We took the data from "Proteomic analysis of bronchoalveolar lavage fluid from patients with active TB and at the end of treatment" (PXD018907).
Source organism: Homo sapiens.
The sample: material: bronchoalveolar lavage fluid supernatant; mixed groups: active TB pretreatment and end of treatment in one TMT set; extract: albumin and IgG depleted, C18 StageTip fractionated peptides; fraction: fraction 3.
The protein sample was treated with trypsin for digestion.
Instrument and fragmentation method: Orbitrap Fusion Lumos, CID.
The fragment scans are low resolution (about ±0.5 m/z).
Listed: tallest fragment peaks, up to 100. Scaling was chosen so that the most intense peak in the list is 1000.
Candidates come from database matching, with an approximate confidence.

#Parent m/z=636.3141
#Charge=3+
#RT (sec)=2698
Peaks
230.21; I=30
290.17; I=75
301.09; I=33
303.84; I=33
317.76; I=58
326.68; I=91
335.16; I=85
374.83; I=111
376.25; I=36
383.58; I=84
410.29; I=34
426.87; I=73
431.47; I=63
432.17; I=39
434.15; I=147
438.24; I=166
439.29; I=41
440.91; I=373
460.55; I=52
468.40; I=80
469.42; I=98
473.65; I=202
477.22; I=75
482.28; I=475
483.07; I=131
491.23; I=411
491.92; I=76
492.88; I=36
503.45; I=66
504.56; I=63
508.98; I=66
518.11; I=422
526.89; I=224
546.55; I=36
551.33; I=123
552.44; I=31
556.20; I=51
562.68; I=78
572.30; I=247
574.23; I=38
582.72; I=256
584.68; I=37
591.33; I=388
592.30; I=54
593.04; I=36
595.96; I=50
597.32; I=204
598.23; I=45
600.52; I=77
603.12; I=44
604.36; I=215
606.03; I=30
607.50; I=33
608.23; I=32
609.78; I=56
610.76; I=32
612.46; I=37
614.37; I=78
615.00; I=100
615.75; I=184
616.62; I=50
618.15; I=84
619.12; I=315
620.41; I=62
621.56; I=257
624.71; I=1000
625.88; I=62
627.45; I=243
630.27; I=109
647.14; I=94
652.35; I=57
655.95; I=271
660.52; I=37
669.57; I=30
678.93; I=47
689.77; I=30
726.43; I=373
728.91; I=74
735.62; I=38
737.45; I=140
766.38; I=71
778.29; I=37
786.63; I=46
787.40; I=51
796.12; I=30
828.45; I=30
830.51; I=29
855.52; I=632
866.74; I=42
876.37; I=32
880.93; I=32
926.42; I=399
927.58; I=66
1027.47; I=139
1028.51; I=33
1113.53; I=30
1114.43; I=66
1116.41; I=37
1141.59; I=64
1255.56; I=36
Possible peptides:
1. (tmt)-AHITNNTAEEYVC(cam)R	confident, 99%
Modifications: a TMT 6/10/11-plex tag on the N-terminus and carbamidomethylation on C13
Chemical formula: C77[13C]4H128N23[15N]O27S
Theoretical neutral mass: 1905.9206 Da
Share of listed intensity explained: 43%
Neutral mass: 1905.920 Da
Termini: one end was not made by the enzyme
Peak identities: b4(2+) = 326.68, y2 = 335.16, a2 = 410.29, y3 = 434.15, b2 = 438.24, b2 isotope = 439.29, b6(2+) = 440.91, b7-18(2+) = 482.28, b7(2+) = 491.23, b8(2+) = 526.89, b3 = 551.33, b3 isotope = 552.44, b9(2+) = 591.33, y4 = 597.32, y4 isotope = 598.23, b4 = 652.35, b10(2+) = 655.95, y11(2+) = 678.93, y5 = 726.43, b11(2+) = 737.45, b5 = 766.38, y6 = 855.52, y7 = 926.42, y7 isotope = 927.58, y8 = 1027.47, y8 isotope = 1028.51, y9 = 1141.59, y10 = 1255.56